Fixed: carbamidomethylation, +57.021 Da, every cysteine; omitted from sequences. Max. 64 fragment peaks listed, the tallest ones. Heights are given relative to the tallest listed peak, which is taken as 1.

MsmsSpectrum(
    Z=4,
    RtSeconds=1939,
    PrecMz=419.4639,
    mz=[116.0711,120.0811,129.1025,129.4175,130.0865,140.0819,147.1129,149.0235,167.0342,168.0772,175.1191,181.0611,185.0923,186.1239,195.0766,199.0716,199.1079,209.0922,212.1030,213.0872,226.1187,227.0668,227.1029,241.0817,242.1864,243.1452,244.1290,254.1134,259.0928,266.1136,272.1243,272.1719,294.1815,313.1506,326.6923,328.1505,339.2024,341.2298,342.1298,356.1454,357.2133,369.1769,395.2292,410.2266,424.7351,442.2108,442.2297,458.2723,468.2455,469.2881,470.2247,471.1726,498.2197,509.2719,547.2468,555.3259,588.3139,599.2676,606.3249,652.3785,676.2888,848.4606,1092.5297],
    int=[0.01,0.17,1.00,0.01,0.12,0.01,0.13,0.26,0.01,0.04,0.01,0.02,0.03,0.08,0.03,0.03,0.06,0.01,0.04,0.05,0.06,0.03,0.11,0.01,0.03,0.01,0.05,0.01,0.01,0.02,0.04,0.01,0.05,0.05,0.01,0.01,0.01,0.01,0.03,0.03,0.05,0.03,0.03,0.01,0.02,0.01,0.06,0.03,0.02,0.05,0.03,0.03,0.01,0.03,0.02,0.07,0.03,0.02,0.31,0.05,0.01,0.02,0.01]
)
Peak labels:
y1 +K: 147.1129
y2 +F: 294.1815
y3 +T: 395.2292
y4 +N: 509.2719
y5 +P: 606.3249
y8 +GGK: 848.4606
y8++: 424.7351
y10 +ED: 1092.5297
b2 +IK: 242.1864
b3 +D: 357.2133
y1-H2O: 129.1025
y1-NH3: 130.0865
y5-H2O: 588.3139
b3-H2O: 339.2024
internal GGK: 243.1452
internal PNT: 313.1506
internal DPE: 342.1298
internal PEE: 356.1454
internal KDPE: 470.2247
internal DPEE: 471.1726
imm. F: 120.0811
Best hit: IKDPEEDGGKPNTFK
Match probability: 99%
Runners-up: -
Molecular formula: C73H115N19O26
Bonds covered: 9 of 14
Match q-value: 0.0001
Measured neutral mass: 1673.826 Da

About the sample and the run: The peptides result from digestion with trypsin. Mass spectrometer used: Q Exactive.